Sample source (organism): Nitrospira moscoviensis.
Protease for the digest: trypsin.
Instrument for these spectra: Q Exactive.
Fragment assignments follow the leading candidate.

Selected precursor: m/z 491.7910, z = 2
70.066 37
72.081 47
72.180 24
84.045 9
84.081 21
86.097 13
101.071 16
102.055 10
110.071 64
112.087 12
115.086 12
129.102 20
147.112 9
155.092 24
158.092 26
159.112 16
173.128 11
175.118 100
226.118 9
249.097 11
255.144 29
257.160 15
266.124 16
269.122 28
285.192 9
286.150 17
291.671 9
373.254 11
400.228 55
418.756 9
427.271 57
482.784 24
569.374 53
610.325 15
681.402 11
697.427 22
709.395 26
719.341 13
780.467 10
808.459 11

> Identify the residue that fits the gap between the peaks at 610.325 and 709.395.
The interval measures 99.070 and matches valine (V), residue mass 99.068.

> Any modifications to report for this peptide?
No modification to report.

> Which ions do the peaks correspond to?
y1 = 175.118; y7^2 = 427.271; y5 = 569.374; immonium V = 72.081; immonium P = 70.066; b2-17 = 269.122; y1-17 = 158.092; b6 = 709.395; precursor-18^2 = 482.784; y6 = 697.427; b2 = 286.150; immonium Q = 101.071; b5 = 610.325; y2-17 = 257.160; immonium R-17 = 112.087; y3 = 373.254; b7 = 808.459; a6 = 681.402; a7 = 780.467; a1 = 102.055; y7-17^2 = 418.756; int QP = 226.118; y5^2 = 285.192; immonium E-18 = 84.045

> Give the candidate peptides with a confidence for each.
ERQPVVVR
Confidence: secure

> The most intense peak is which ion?
m/z 175.118 is y1: the last residue (R), charge 1+.

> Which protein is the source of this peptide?
histidine kinase (NITMOv2_3002, A0A0K2GFP7), residues 233 to 240.

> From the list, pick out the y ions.
y1, y3, y5, y6 and y7.

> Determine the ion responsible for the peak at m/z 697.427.
You are looking at y6 at m/z 697.427, which corresponds to the last 6 residues (QPVVVR), charge 1+.